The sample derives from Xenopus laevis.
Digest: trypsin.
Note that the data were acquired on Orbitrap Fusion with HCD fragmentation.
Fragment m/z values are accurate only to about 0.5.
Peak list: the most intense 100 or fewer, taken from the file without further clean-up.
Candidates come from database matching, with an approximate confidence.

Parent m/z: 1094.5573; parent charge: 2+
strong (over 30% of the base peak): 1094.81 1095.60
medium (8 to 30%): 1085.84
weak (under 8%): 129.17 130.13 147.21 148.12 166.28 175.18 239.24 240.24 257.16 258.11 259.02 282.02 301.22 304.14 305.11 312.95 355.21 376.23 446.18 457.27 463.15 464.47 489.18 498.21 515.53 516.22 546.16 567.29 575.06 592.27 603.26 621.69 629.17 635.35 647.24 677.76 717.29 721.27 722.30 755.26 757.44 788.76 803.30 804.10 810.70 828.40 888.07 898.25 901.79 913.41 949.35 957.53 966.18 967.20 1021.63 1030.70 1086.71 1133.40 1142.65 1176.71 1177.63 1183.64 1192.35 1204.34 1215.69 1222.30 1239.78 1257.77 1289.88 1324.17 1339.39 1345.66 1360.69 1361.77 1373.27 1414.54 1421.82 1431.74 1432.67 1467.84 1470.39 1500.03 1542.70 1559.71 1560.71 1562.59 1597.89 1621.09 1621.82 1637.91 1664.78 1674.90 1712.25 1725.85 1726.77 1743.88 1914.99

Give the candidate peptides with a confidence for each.
KEEELQAALARVEEESTQK (confidence 99%)

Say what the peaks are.
y1: 147.21
y3: 376.23
y4: 463.15
y5: 592.27
y6: 721.27
y8: 949.35
y10: 1176.71
y12: 1360.69
y13: 1431.74
y14: 1559.71
y16^2: 901.79
y17^2: 966.18
y18^2: 1030.70
b2: 258.11
b4: 516.22
b5: 629.17
b6: 757.44
b7: 828.40
b11: 1239.78
b13: 1467.84
b15: 1725.85
y1-H2O: 129.17
y2-H2O: 257.16
y4-NH3: 446.18
y14-NH3: 1542.70
b2-H2O: 240.24
b4-H2O: 498.21
precursor-H2O^2: 1085.84
y6 iso1: 722.30
y10 iso1: 1177.63
y12 iso1: 1361.77
y14 iso1: 1560.71

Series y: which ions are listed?
y1, y3, y4, y5, y6, y8, y10, y12, y13, y14, y16, y17 and y18.

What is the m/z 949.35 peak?
The peak at m/z 949.35 is the ion y8, which here means the last 8 residues (VEEESTQK), charge 1+.

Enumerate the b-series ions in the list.
b2, b4, b5, b6, b7, b11, b13 and b15.

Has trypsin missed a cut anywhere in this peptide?
2, namely after K1 and R11.